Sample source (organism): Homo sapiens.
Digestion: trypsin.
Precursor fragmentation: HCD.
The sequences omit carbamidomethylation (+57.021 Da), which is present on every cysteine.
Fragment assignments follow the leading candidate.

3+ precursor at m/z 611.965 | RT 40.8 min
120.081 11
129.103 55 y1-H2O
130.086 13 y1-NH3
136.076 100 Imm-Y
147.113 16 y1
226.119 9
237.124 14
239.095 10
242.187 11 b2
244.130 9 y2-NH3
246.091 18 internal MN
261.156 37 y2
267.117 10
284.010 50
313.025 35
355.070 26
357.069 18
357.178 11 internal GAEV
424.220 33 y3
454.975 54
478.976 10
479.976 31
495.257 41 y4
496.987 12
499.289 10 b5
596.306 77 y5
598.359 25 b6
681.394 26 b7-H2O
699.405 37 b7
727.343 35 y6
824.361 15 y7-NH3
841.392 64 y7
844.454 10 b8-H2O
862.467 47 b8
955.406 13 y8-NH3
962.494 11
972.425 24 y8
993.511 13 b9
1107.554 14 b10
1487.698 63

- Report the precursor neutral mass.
  From (m/z − 1.00728) × 3 we get 1832.873 Da.

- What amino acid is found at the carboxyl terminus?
  K (lysine).

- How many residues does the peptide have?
  It contains 16 residues.

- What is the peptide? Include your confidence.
  LKGAEVTYMNMTAYNK
Confidence: 99%

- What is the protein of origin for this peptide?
  Inactive phospholipase D5 (PLD5, Q8N7P1), residues 201 to 216.

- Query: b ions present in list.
  b2, b5, b6, b7, b8, b9 and b10.

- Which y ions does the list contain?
  y1, y2, y3, y4, y5, y6, y7 and y8.

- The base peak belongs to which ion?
  The signal at m/z 136.076 corresponds to Imm-Y, namely the immonium ion of tyrosine.